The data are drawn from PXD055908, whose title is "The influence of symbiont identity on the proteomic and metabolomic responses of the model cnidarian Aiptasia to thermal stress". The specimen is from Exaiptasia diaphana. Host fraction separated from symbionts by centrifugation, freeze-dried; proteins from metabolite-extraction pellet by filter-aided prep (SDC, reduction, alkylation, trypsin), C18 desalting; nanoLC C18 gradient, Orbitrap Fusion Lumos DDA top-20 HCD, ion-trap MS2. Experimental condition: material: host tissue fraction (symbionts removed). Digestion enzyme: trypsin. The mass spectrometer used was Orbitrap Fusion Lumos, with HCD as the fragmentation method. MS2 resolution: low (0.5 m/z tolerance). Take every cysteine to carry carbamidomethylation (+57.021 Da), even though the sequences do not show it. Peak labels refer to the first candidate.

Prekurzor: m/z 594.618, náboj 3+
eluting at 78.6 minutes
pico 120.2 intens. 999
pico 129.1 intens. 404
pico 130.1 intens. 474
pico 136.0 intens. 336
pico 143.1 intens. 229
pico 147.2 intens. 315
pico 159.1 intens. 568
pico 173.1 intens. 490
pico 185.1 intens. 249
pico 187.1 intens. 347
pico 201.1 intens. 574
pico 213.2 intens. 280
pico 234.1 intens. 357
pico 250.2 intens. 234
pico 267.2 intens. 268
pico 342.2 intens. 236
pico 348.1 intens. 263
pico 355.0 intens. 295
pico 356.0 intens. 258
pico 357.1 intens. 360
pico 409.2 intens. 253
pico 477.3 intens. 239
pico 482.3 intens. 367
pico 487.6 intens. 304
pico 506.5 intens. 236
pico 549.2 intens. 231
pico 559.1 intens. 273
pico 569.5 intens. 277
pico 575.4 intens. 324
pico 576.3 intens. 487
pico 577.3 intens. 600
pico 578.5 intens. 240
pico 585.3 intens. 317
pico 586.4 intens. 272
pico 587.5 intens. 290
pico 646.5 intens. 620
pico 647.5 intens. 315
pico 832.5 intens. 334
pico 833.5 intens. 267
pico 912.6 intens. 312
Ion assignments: 147.2 [y1], 234.1 [y2], 575.4 [y5], 646.5 [y6], 832.5 [y7], 587.5 [y10++], 201.1 [b2], 348.1 [b3], 129.1 [y1-H2O], 477.3 [b4-H2O], 173.1 [a2], 120.2 [immonium F], 159.1 [immonium W], 647.5 [y6 13C]
Peptide call: AEFFNPDEWADLLSK, secure, 99%
Modified residues: none
Molecular formula: C83H116N18O26
Theoretical neutral mass: 1780.8308 Da
Explained intensity: 43%
Backbone bonds with an ion: 8 of 14
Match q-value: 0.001
Protein: alpha-L-fucosidase (A0A913XPL5)
Location: 101-115
Protein's organism: Exaiptasia diaphana
Order not fixed by the main ion series: A1-E2, F4-N5, P6-E8, D11-L13